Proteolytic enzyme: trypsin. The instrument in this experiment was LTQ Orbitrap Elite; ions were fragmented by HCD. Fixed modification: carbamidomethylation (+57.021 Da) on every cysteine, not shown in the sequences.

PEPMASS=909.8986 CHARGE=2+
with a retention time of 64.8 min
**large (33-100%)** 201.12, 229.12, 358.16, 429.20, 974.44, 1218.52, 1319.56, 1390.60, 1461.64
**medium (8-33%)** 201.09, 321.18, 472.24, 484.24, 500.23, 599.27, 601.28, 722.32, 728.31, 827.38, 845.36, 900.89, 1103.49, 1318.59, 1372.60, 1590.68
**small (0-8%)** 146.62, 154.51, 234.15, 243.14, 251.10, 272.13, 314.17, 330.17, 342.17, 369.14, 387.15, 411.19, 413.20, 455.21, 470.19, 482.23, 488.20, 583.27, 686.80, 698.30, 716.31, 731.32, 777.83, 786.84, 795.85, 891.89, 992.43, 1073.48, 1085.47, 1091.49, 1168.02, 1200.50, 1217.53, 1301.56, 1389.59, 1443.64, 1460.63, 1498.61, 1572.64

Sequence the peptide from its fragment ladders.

Precursor: m/z 909.8986; charge: 2+; neutral mass: 1817.783 Da.

The y series is read from the C-terminus and starts from water plus a proton (19.018):
y2 234.15: +215.13 = a gap that could be K + S
y3 321.18: +87.03 = S
y4 484.24: +163.06 = Y
y5 599.27: +115.03 = D
y6 728.31: +129.04 = E
y7 827.38: +99.07 = V
y8 974.44: +147.06 = F
y9 1103.49: +129.05 = E
y10 1218.52: +115.03 = tentatively D
y11 1319.56: +101.04 = T
y12 1390.60: +71.04 = A
y13 1461.64: +71.04 = A
y14 1590.68: +129.04 = E
From the final y ion to the full peptide (MH+): 228.11 = a gap that could be D + L/I, or E + V, or M + P

b series, read from the N-terminus, starting from a proton (1.007):
b2 229.12: +228.11 = a gap that could be D + L/I, or E + V, or M + P
b3 358.16: +129.04 = E
b4 429.20: +71.04 = A
b5 500.23: +71.03 = A
b6 601.28: +101.05 = T
b7 716.31: +115.03 = tentatively D
b8 845.36: +129.05 = E
b9 992.43: +147.07 = F
b10 1091.49: +99.06 = V
b(n) 1498.61: +407.12 = a gap, not read here
From: last b ion; to: whole peptide (MH+ - H2O); difference: 302.17 = a gap, not read here

Reading, N- to C-terminus: <228.11>EAAT<115.03>EFVEDYS<215.13> (unresolved stretches are given as masses).

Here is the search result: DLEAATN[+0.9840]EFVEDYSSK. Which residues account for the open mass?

228.11 Da is DL, whose residues add up to 228.111.
115.03 Da is N[+0.9840], whose residues add up to 115.027.
215.13 Da is SK, whose residues add up to 215.127.
The whole peptide comes to 1817.784 Da, against 1817.783 measured.

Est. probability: 99%
Fragment annotation: int. EA at 201.09; a_2 at 201.12; b_2 at 229.12; y_2 at 234.15; int. LE at 243.14; int. YS at 251.10; int. EAA at 272.13; int. LEA at 314.17; y_3 at 321.18; a_3 at 330.17; b_3 at 358.16; b_4-H2O at 411.19; b_4 at 429.20; a_5 at 472.24; b_5-H2O at 482.23; y_4 at 484.24; b_5 at 500.23; b_6-H2O at 583.27; y_5 at 599.27; b_6 at 601.28; y_12-H2O++ at 686.80; b_7-H2O at 698.30; b_7 at 716.31; y_13-H2O++ at 722.32; y_6 at 728.31; y_13++ at 731.32; y_14-H2O++ at 786.84; y_14++ at 795.85; y_7 at 827.38; b_8 at 845.36; precursor-H2O++ at 900.89; y_8 at 974.44; b_9 at 992.43; b_10-H2O at 1073.48; y_9-H2O at 1085.47; b_10 at 1091.49; y_9 at 1103.49; y_10-H2O at 1200.50; y_10 at 1218.52; y_11-H2O at 1301.56; y_11 at 1319.56; y_12-H2O at 1372.60; y_12 at 1390.60; y_13-H2O at 1443.64; y_13 at 1461.64; b_13 at 1498.61; y_14 at 1590.68